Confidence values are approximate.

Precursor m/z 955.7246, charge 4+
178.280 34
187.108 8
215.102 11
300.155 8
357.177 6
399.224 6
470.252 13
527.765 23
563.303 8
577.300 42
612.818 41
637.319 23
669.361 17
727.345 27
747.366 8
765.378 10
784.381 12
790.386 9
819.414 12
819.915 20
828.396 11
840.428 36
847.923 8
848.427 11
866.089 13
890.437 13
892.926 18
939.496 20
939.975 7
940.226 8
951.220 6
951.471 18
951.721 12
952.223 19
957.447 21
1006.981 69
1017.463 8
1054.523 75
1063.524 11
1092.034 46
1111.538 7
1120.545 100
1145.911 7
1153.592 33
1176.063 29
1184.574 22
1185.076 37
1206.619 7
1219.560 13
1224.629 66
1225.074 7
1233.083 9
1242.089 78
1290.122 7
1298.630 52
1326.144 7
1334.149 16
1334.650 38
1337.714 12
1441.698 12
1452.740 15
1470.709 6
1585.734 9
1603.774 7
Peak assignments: 637.319 [y5], 765.378 [y6], 1017.463 [y8], 1219.560 [y10], 892.926 [y15^2+], 957.447 [y16^2+], 1006.981 [y17^2+], 1063.524 [y18^2+], 1092.034 [y19^2+], 1120.545 [y20^2+], 747.366 [y20^3+], 1184.574 [y21^2+], 1242.089 [y22^2+], 828.396 [y22^3+], 1298.630 [y23^2+], 866.089 [y23^3+], 1334.149 [y24^2+], 727.345 [b7], 840.428 [b8], 939.496 [b9], 470.252 [b9^2+], 1054.523 [b10], 527.765 [b10^2+], 1153.592 [b11], 577.300 [b11^2+], 1224.629 [b12], 612.818 [b12^2+], 1337.714 [b13], 669.361 [b13^2+], 1452.740 [b14], 819.414 [b16^2+], 847.923 [b17^2+], 1111.538 [y20-18^2+], 1176.063 [y21-17^2+], 1233.083 [y22-18^2+], 1290.122 [y23-17^2+], 1206.619 [b12-18], 951.220 [precursor-18^4+], 951.471 [precursor-17^4+], 187.108 [SV internal], 215.102 [VD internal], 300.155 [AID internal], 357.177 [IDQ internal], 399.224 [DVAI internal], 819.915 [b16^2+ isotope], 848.427 [b17^2+ isotope], 951.721 [precursor-17^4+ isotope], 1185.076 [y21^2+ isotope], 1334.650 [y24^2+ isotope]
Candidate: [Gln->pyro-Glu]-QM[Oxidation]KPGSVIVDVAIDQGGIVETVDHITTHDQPTYEK (98%)
Mods: cyclisation to pyroglutamate on the N-terminus and oxidation on M2
Molecular formula: C166H263N43O58S
Calculated mass: 3818.8673 Da
Precursor mass error: +0.5 ppm
Share of listed intensity explained: 88%
Cleavages seen: 18 of 34
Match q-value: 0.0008
Protein: Alanine dehydrogenase (ald, Q08352)
Taxon: Bacillus subtilis
Measured neutral mass: 3818.869 Da
Residues whose order the peaks leave open: Q1-V7, T21-I25, H28-D29, P31-K35

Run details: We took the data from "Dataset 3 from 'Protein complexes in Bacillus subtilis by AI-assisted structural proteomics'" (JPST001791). The sample under study is from Bacillus subtilis subsp. subtilis str. 168. The sample: strain: 168; material: cells, soluble proteome; treatment: in-cell crosslinking with DSSO; extract: crosslinked peptides enriched by cation exchange and size exclusion chromatography. Cleavage enzyme: trypsin. The instrument was Orbitrap Fusion Lumos.